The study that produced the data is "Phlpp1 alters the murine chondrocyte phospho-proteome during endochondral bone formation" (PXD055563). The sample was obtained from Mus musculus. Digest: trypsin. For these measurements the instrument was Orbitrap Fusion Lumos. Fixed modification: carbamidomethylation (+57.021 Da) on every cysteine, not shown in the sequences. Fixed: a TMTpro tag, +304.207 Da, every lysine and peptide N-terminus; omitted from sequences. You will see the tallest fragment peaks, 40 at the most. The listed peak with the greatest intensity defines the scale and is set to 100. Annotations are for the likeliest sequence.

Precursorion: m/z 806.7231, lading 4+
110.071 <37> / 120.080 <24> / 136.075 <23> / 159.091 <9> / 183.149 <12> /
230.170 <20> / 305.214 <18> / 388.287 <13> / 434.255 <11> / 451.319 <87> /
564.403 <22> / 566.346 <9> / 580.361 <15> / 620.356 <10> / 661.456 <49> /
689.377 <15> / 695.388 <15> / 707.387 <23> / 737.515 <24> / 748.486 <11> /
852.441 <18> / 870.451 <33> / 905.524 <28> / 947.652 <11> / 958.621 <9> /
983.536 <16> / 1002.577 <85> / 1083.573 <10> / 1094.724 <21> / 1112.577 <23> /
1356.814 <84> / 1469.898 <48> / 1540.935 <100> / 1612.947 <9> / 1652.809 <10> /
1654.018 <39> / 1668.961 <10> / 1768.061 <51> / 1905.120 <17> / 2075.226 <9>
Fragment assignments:
m/z 451.319: y1
m/z 566.346: y2
m/z 695.388: y3
m/z 905.524: y5
m/z 1002.577: y6
m/z 737.515: b1
m/z 947.652: b3
m/z 1094.724: b4
m/z 1356.814: b6
m/z 1469.898: b7
m/z 1540.935: b8
m/z 1654.018: b9
m/z 1768.061: b10
m/z 1905.120: b11
m/z 2075.226: b13
m/z 983.536: y15-NH3^2
m/z 110.071: immonium H
m/z 120.080: immonium F
m/z 305.214: whole tag
Candidate: KPLFFDLALNHVAFPPLEDK 99%
Formula: C136[13C]21H242N28[15N]6O37 | Share of listed intensity explained: 67% | Cleavages seen: 15 of 19 | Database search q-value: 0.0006 | Protein: Signal recognition particle subunit SRP68 (Srp68, Q8BMA6) | Species: Mus musculus | Cleavage: one end was not made by the enzyme